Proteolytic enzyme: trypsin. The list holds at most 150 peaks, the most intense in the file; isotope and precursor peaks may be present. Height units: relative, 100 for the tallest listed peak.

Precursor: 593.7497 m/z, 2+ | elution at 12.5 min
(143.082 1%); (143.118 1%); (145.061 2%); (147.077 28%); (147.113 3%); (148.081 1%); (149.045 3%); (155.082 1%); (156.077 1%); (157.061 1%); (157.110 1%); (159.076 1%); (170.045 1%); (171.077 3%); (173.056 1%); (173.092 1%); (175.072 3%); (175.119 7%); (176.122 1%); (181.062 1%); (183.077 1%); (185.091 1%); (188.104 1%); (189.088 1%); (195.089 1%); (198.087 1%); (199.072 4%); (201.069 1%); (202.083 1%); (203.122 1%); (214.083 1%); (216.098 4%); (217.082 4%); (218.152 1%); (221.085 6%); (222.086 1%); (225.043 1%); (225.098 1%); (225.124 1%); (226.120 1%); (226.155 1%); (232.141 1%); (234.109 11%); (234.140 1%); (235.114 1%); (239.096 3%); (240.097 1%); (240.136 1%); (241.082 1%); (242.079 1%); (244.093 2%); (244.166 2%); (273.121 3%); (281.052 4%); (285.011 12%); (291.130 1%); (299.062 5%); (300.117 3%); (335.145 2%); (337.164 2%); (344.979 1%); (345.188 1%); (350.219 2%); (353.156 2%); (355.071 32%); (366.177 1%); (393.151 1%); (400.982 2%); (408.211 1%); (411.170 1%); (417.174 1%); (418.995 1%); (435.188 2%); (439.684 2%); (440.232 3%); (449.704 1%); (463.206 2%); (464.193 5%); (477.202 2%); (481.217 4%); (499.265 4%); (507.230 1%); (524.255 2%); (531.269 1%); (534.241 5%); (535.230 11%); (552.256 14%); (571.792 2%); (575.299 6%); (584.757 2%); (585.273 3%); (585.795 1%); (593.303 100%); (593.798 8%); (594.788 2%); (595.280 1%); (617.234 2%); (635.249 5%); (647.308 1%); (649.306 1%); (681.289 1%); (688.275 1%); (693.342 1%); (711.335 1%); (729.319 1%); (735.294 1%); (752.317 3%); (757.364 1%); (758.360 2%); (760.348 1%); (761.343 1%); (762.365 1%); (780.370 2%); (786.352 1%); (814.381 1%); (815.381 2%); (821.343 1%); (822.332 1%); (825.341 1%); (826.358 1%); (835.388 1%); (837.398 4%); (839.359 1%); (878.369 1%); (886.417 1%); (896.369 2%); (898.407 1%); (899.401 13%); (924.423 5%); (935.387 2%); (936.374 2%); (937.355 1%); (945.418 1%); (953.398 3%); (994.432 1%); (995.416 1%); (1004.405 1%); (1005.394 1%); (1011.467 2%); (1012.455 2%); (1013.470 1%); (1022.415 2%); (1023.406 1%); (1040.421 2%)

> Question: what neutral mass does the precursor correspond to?
Subtract 1.00728 from the m/z and multiply the result by 2: 1185.485 Da.

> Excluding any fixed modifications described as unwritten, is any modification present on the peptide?
No modification to report.

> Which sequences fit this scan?
QSHGAAPCSGGSQ (0.99)

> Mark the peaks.
y1 147.077, b6 552.256, y2 234.109, b6-NH3 535.230, b5-NH3 464.193, y7 635.249, b6-H2O 534.241, b5 481.217, b2-NH3 199.072, b2 216.098, y2-NH3 217.082, y3-H2O 273.121, b11 953.398, b8 752.317, int. HGAA 337.164, b12 1040.421, b12-H2O 1022.415, y5 435.188, b11-NH3 936.374, int. SG 145.061, b3-H2O 335.145, b3 353.156, b5-H2O 463.206, b11 2+ 477.202, b10 896.369, a6 524.255, b10-H2O 2+ 439.684, b11-H2O 935.387, y7-H2O 617.234, int. AA 143.082, b4-NH3 393.151, y5-H2O 417.174, b8-NH3 735.294, b9-H2O 2+ 411.170, int. SH 225.098, y3 291.130, b9-H2O 821.343, y2 iso1 235.114, b9 839.359, b7 649.306, y1 iso1 148.081, int. HG 195.089, int. SGG 202.083, b10-H2O 878.369, b2-H2O 198.087, b9-NH3 822.332, b12-NH3 1023.406, int. AAP 240.136, y8-H2O 688.275, a2 188.104, int. PC 201.069

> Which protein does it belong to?
Protein S100-A7A (S100A7A, Q86SG5), residues 89 to 101; number of other genes with the same peptide: 1.

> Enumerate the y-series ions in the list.
y1, y2, y3, y5 and y7.